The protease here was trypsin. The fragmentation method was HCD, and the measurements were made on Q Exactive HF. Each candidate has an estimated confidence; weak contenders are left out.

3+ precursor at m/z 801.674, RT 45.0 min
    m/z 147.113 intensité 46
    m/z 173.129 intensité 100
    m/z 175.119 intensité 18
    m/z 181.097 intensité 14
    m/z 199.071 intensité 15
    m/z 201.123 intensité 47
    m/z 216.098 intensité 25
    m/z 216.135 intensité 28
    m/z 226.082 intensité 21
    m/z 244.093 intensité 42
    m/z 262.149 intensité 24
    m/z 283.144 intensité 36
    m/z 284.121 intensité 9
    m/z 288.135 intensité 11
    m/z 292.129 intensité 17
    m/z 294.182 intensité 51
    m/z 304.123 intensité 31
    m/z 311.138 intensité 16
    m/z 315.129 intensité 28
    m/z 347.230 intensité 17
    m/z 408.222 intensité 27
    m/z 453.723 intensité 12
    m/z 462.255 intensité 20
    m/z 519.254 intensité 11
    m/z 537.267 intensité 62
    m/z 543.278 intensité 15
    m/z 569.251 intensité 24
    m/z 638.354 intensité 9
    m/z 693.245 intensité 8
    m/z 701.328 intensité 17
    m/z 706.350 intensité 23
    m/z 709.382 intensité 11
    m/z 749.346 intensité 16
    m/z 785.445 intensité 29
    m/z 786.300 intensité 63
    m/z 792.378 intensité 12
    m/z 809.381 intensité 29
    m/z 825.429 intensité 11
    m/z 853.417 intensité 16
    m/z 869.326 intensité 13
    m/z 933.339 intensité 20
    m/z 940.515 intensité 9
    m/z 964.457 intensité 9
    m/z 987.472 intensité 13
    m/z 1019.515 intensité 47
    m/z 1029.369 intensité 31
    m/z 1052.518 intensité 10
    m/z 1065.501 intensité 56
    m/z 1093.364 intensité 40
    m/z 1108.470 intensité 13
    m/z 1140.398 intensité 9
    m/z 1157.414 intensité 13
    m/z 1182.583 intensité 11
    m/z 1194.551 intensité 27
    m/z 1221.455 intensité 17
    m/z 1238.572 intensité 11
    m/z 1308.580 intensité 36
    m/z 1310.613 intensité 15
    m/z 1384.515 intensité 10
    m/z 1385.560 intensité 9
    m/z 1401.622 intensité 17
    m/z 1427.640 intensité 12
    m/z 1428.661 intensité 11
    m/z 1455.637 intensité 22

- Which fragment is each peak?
  175.119 [y(1) +R]; 262.149 [y(2) +S]; 569.251 [y(4) +C[Carbamidomethyl]F]; 786.300 [y(6) +GC[Carbamidomethyl]]; 933.339 [y(7) +M[Oxidation]]; 1093.364 [y(8) +C[Carbamidomethyl]]; 1384.515 [y(10) +YQ]; 311.138 [b(2) +YF]; 809.381 [b(7)]; 453.723 [b(8) 2+ +P]; 1019.515 [b(9) +I]; 1182.583 [b(10) +Y]; 1029.369 [y(8)-CH4SO]; 283.144 [a(2)]; 284.121 [PDA internal]

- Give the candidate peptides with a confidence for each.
  YFSKPDAPIYQC[Carbamidomethyl]M[Oxidation]GC[Carbamidomethyl]C[Carbamidomethyl]FSR (confidence 0.99)

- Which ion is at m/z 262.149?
  Peak at m/z 262.149, assigned y(2): the last 2 residues (SR), charge 1+.

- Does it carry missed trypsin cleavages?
  Count: 0.